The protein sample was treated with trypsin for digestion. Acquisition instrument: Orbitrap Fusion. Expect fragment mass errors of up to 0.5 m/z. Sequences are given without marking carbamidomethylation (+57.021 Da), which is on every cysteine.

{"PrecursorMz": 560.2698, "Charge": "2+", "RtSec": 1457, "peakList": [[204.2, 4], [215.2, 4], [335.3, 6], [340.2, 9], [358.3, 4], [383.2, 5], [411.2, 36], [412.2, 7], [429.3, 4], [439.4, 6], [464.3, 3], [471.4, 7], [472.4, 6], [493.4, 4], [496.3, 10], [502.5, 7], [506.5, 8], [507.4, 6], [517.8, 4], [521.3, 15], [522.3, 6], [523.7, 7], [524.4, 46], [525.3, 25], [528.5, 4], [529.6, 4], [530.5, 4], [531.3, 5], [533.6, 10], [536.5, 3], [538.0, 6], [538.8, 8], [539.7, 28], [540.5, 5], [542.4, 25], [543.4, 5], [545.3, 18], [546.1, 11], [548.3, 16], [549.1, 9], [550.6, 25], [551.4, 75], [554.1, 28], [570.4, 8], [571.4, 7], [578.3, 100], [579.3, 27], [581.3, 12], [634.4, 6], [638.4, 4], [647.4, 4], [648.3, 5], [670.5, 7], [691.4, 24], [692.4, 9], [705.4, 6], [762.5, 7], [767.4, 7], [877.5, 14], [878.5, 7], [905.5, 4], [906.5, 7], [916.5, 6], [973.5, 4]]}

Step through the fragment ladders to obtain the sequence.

The 2+ precursor ion, m/z 560.2698, has neutral mass 1118.525 Da.

y series | from C-terminus | start H2O + H+ (19.018):
y2 204.2: +185.2 = perhaps A + N, or G + K/Q (order unknown)
y3 335.3: +131.1 = M
y4 464.3: +129.0 = E
y5 521.3: +57.0 = G
y6 578.3: +57.0 = G
y7 691.4: +113.1 = L/I
y8 762.5: +71.1 = A
y9 877.5: +115.0 = D
Taking the last y ion from MH+ leaves 242.0 = perhaps E + L/I, or K/Q + N (order unknown)

The b ions, taken from the N-terminus, build up from a proton (1.007):
b(n) 358.3: +357.3 = residues left unassigned
b(n) 429.3: +71.0 = A
b(n) 542.4: +113.1 = L/I
b(n) 916.5: +374.1 = residues left unassigned
From the final b ion to the whole peptide (MH+ minus water): 185.0 = perhaps A + N, or G + K/Q (order unknown)

The steps fix <242.0>DALGGEM<185.2>, where a mass stands for residues that they leave open. Any L could be I.

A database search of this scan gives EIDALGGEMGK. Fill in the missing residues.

EI accounts for the 242.0 gap (calc. 242.127).
GK accounts for the 185.2 gap (calc. 185.116).
Calculated mass 1118.528 Da; observed 1118.525 Da.

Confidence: 99%
Matched peaks:
| m/z | ion |
|---|---|
| 204.2 | y2 |
| 215.2 | a2 |
| 335.3 | y3 |
| 340.2 | b3-H2O |
| 358.3 | b3 |
| 411.2 | b4-H2O |
| 429.3 | b4 |
| 464.3 | y4 |
| 521.3 | y5 |
| 522.3 | y5 iso1 |
| 524.4 | b5-H2O |
| 542.4 | b5 |
| 543.4 | b5 iso1 |
| 551.4 | precursor-H2O++ |
| 578.3 | y6 |
| 579.3 | y6 iso1 |
| 581.3 | b6-H2O |
| 638.4 | b7-H2O |
| 691.4 | y7 |
| 692.4 | y7 iso1 |
| 762.5 | y8 |
| 767.4 | b8-H2O |
| 877.5 | y9 |
| 878.5 | y9 iso1 |
| 916.5 | b9 |